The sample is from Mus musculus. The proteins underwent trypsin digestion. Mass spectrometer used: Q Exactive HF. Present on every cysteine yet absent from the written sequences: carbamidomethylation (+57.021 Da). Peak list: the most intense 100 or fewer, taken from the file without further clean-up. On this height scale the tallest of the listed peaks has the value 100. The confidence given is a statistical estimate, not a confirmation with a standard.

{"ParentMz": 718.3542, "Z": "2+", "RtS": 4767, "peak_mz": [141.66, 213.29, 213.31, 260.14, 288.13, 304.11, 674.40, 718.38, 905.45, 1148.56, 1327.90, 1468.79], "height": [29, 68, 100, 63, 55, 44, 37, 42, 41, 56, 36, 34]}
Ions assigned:
260.14 a2
288.13 b2
905.45 y8
1148.56 y11
Assignment: TWTAADMAAQITR
ID confidence: tentative
Neutral mass: 1434.694 Da